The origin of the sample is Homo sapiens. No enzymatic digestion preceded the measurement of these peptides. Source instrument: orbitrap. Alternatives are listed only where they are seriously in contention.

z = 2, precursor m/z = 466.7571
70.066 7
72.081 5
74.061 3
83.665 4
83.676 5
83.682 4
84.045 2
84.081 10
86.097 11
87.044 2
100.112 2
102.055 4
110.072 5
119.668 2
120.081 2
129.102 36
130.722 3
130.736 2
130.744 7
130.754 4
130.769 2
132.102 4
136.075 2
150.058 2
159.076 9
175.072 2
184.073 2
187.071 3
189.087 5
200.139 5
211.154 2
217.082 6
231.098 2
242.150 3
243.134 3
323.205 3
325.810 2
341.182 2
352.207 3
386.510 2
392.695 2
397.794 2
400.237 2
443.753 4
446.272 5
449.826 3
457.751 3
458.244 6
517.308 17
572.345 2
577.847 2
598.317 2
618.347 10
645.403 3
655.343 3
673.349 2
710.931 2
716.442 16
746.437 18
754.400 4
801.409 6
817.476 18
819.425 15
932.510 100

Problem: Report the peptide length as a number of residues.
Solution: A total of 8 residues.

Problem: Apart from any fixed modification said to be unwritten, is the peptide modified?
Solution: No.

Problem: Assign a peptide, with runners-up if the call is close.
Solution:
* DAKTKEQL, 99%

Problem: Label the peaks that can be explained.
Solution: 74.061 (immonium T), 84.045 (immonium E-H2O), 84.081 (immonium K-NH3), 86.097 (immonium L/I), 102.055 (immonium E), 132.102 (y1), 159.076 (a2), 187.071 (b2), 242.150 (y2-H2O), 243.134 (y2-NH3), 392.695 (b7-NH3^2+), 400.237 (y7-H2O^2+), 457.751 (precursor-H2O^2+), 458.244 (precursor-NH3^2+), 618.347 (y5), 655.343 (b6-H2O), 673.349 (b6), 746.437 (y6), 801.409 (b7), 817.476 (y7), 932.510 (precursor)

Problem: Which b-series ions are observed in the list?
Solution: b2, b6 and b7.

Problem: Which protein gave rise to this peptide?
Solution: Transmembrane protein 62 (TMEM62, Q0P6H9), residues 102 to 109.

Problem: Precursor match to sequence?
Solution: Expected m/z 466.7560; deviation +2.3 ppm.

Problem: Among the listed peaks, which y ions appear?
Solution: y1, y5, y6 and y7.